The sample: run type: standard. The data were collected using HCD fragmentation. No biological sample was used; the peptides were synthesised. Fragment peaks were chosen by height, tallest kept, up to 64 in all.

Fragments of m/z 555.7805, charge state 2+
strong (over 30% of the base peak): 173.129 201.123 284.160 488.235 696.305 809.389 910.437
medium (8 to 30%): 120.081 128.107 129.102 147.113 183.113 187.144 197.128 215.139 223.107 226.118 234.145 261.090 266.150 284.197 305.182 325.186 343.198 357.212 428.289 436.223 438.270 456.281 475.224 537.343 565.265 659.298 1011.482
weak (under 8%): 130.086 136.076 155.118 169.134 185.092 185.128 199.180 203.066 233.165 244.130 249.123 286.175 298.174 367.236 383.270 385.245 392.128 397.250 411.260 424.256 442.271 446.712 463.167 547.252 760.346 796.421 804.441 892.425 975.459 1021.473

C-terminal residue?
K = lysine.

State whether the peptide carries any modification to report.
Modifications to report: none.

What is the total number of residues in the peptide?
10 residues long.

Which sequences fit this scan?
1. VTTIMEMASK - 99%

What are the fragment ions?
y1-H2O at 129.10, y1-NH3 at 130.09, y1 at 147.11, a2 at 173.13, b2-H2O at 183.11, internal-TI-CO at 187.14, internal-TI-H2O at 197.13, b2 at 201.12, internal-TI at 215.14, y2 at 234.15, internal-ME at 261.09, b3-H2O at 284.16, y3 at 305.18, internal-MEM at 392.13, y4 at 436.22, y8-H2O++ at 446.71, internal-MEMA at 463.17, internal-TIME at 475.22, y5-H2O at 547.25, y5 at 565.27, y6 at 696.31, y7 at 809.39, y8-H2O at 892.43, y8 at 910.44, y9 at 1011.48

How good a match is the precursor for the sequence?
The mass error is +0.3 ppm, as the calculated m/z is 555.7803.

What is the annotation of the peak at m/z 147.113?
The signal at m/z 147.113 is annotated y1: the last residue (K), charge 1+.

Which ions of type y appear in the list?
y1, y2, y3, y4, y5, y6, y7, y8 and y9.